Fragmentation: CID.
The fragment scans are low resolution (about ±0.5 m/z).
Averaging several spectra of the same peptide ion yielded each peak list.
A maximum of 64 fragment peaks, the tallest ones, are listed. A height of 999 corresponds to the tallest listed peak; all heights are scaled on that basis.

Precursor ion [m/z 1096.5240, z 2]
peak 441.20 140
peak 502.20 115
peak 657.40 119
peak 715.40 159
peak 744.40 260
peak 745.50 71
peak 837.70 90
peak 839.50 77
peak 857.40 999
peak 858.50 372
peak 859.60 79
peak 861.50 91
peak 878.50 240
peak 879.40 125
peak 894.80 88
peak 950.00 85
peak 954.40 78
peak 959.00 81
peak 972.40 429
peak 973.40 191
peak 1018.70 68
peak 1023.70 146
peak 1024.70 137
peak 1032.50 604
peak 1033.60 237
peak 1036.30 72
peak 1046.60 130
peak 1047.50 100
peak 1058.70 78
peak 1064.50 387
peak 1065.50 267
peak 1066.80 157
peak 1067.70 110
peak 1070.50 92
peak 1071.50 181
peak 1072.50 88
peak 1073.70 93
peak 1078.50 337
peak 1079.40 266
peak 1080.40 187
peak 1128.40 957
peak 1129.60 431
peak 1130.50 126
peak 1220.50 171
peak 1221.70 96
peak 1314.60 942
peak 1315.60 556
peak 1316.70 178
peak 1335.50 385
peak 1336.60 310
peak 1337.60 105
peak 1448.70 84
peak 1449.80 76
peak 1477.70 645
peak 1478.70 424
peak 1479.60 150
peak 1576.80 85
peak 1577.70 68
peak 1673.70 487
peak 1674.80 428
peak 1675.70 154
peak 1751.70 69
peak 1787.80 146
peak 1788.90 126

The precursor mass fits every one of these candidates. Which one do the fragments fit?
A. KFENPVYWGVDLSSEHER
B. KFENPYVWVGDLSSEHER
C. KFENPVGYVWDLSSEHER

A fits best. Series b and y, matched ions: 23 for A, 20 for B and 18 for C.

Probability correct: 0.99
Labelled peaks: 441.20: y3, 502.20: b4-NH3, 657.40: y5, 715.40: b6, 744.40: y6, 745.50: y6 isotope, 837.70: y14++, 839.50: y7-H2O, 857.40: y7, 858.50: y7 isotope, 861.50: b7-NH3, 878.50: b7, 879.40: b7 isotope, 950.00: y16-H2O++, 954.40: y8-H2O, 959.00: y16++, 972.40: y8, 973.40: y8 isotope, 1023.70: y17-H2O++, 1032.50: y17++, 1046.60: b8-H2O, 1064.50: b8, 1065.50: b8 isotope, 1071.50: y9, 1072.50: y9 isotope, 1128.40: y10, 1129.60: y10 isotope, 1220.50: b10, 1221.70: b10 isotope, 1314.60: y11, 1315.60: y11 isotope, 1335.50: b11, 1336.60: b11 isotope, 1448.70: b12, 1449.80: b12 isotope, 1477.70: y12, 1478.70: y12 isotope, 1576.80: y13, 1577.70: y13 isotope, 1673.70: y14, 1674.80: y14 isotope, 1751.70: b15, 1787.80: y15, 1788.90: y15 isotope